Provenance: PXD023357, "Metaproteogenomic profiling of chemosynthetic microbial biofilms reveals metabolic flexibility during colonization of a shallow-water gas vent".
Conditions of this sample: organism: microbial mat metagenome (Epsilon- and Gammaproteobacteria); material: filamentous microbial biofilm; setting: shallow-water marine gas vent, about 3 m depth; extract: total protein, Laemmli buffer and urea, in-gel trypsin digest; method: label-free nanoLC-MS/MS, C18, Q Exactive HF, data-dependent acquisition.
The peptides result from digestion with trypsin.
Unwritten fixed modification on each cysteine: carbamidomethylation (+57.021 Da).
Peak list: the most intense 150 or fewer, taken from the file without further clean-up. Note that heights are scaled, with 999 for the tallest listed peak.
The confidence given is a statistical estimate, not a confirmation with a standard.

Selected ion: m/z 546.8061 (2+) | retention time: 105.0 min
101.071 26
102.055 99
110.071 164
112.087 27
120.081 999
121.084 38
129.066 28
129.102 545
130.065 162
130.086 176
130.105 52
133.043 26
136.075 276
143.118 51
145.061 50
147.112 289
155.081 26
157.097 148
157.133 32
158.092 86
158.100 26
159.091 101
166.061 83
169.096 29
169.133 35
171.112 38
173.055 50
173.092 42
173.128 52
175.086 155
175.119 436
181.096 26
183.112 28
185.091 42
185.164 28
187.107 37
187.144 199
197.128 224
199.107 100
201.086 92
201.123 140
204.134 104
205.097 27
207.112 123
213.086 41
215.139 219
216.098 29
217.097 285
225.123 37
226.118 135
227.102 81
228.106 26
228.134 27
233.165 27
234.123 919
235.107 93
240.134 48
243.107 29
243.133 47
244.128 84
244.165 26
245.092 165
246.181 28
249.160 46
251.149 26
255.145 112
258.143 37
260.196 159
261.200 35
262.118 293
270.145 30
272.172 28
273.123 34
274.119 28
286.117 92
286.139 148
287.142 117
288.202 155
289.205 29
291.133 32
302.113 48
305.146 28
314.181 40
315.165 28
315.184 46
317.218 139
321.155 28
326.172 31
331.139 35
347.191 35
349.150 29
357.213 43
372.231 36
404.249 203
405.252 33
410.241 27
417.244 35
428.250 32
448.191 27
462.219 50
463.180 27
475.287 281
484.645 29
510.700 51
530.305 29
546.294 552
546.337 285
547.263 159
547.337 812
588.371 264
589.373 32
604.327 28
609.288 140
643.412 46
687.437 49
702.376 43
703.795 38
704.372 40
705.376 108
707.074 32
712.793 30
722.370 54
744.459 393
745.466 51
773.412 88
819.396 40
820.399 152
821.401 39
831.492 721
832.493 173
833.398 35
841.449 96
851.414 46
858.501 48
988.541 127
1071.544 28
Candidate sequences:
1) NFSGVIASGLK [99%]
Calculated mass: 1091.5975 Da
Precursor mass error: +0.1 ppm
Explained intensity: 47%
Bonds covered: 9 of 10
Identified fragments: y1 at 147.112, y2 at 260.196, y3 at 317.218, y4 at 404.249, y5 at 475.287, y6 at 588.371, y7 at 687.437, y8 at 744.459, y9 at 831.492, b2 at 262.118, b3 at 349.150, y1-H2O at 129.102, y1-NH3 at 130.086, b2-NH3 at 245.092, b3-H2O at 331.139, a2 at 234.123, a3 at 321.155, int GL-CO at 143.118, int SG at 145.061, int GV at 157.097, int GL at 171.112, int FS-CO at 207.112, int ASG at 216.098, int FS-H2O at 217.097, int SGV-H2O at 226.118, int FS at 235.107, int SGL-H2O at 240.134, int SGV at 244.128, int SGL at 258.143, int SGVI at 357.213, imm(F) at 120.081, imm(F)+i at 121.084, y1-H2O+i at 130.105, int GV+i at 158.100, y2+i at 261.200, y4+i at 405.252, y6+i at 589.373, y8+i at 745.466, y9+i at 832.493